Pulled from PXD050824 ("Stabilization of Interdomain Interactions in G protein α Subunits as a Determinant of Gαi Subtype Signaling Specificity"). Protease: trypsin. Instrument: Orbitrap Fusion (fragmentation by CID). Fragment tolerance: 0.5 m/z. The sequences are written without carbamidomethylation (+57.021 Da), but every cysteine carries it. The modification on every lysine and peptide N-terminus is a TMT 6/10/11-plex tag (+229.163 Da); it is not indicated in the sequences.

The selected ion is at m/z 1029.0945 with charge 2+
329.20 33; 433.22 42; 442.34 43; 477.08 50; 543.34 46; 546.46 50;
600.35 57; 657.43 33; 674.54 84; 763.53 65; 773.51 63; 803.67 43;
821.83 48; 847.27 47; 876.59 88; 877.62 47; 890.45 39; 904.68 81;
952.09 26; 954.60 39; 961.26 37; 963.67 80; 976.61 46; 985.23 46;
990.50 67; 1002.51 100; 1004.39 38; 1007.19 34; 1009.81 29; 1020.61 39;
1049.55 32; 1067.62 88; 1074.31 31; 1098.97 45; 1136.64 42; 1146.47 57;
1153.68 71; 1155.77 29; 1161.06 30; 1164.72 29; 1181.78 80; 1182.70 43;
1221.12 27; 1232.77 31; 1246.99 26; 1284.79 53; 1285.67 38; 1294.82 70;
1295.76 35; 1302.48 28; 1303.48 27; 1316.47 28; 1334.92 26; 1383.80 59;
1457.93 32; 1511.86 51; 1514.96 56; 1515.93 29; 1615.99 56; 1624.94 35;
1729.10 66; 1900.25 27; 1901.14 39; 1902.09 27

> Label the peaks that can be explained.
m/z 876.59: b6
m/z 1067.62: y7
m/z 674.54: y4
m/z 904.68: y6
m/z 1181.78: y8
m/z 1153.68: b8
m/z 1294.82: y9
m/z 1729.10: y13
m/z 763.53: b5
m/z 773.51: y5
m/z 1383.80: b10
m/z 600.35: b4
m/z 1514.96: y11
m/z 1615.99: y12
m/z 1284.79: b9
m/z 1511.86: b11
m/z 546.46: y3
m/z 877.62: b6 isotope
m/z 543.34: b3
m/z 1182.70: y8 isotope
m/z 442.34: b2
m/z 433.22: y2
m/z 1285.67: b9 isotope
m/z 1624.94: b12
m/z 1295.76: y9 isotope
m/z 329.20: b1
m/z 1457.93: y10
m/z 1515.93: y11 isotope
m/z 1164.72: y8-NH3

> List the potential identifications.
VLTGYLNYMVQLGK (99%)

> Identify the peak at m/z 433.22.
Ion y2 is the peak at m/z 433.22: the last 2 residues (GK), charge 1+.

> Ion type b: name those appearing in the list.
b1, b2, b3, b4, b5, b6, b8, b9, b10, b11 and b12.